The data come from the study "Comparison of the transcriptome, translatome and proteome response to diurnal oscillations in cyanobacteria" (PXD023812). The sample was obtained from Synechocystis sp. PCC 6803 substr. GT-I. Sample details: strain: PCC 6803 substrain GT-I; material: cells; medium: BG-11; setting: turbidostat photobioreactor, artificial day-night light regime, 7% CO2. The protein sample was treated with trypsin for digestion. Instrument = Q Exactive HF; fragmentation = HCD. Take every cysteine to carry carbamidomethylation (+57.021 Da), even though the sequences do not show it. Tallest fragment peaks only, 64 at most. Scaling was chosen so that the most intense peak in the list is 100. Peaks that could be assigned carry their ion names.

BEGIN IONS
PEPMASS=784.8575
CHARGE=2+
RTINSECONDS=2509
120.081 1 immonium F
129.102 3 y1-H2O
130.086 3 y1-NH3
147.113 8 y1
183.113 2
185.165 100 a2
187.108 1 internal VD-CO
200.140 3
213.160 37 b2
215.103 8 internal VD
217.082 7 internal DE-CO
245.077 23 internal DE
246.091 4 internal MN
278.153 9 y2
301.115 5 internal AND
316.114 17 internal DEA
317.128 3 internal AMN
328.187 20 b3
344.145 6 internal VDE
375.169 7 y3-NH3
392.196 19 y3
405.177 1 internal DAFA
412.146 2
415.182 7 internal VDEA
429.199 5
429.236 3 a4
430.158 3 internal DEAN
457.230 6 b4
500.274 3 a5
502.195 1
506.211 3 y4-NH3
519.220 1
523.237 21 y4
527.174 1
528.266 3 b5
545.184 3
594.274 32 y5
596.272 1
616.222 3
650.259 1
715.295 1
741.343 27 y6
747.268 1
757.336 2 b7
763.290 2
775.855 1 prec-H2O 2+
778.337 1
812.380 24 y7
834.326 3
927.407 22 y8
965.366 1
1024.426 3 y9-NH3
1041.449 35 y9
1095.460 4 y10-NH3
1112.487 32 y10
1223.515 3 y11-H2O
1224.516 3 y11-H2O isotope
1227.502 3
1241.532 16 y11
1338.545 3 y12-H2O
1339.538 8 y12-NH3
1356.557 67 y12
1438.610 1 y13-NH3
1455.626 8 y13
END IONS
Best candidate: IVDEANDAFAMNMK
Match confidence: 99%
Theoretical neutral mass: 1567.7011 Da | Bonds covered: 13 of 13 | Protein match: Heme oxygenase 1 (pbsA1, P72849) | Protein's organism: Synechocystis sp. | Residues whose order the peaks leave open: none